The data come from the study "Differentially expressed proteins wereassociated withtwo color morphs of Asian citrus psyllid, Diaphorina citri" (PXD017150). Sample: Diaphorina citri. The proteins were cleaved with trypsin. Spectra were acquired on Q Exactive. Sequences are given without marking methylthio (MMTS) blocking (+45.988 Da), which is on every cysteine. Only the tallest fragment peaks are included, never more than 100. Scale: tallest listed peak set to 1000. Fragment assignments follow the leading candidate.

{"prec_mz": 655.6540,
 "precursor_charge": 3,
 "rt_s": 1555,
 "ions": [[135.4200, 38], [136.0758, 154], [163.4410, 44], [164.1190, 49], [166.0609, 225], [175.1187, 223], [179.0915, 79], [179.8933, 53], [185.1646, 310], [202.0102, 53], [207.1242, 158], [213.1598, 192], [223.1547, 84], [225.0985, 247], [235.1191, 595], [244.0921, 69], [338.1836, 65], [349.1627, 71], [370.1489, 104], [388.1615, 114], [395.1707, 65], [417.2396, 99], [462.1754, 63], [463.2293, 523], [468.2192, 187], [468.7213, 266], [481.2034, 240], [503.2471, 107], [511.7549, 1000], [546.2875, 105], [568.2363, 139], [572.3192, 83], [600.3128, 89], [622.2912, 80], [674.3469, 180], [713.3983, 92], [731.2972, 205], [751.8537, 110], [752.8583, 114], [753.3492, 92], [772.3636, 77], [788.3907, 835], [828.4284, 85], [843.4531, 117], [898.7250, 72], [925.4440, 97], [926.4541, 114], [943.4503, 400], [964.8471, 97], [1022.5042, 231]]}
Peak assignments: 175.12: y1, 417.24: y3, 546.29: y4, 674.35: y5, 788.39: y6, 925.44: y7, 463.23: y7^2, 1022.50: y8, 511.75: y8^2, 751.85: y12^2, 213.16: b2, 600.31: b5, 713.40: b6, 828.43: b7, 943.45: b8, 503.25: y8-NH3^2, 185.16: a2, 572.32: a5, 207.12: internal-PH-CO, 225.10: internal-SH, 235.12: internal-PH, 338.18: internal-SHI, 349.16: internal-PHN, 370.15: internal-YSH-H2O, 388.16: internal-YSH, 481.20: internal-HIDD, 136.08: Y immonium, 926.45: y7 M+1
Sequence: VLYSHIDDPHNQEIER
How sure: almost certain, 99%
Chemical formula: C85H129N25O29
Error: +0.7 ppm
Matched intensity: 74%
Cleavages seen: 12 of 15
Protein: Aconitate hydratase, mitochondrial (LOC103510188, A0A3Q0IZI1)
Measured neutral mass: 1963.940 Da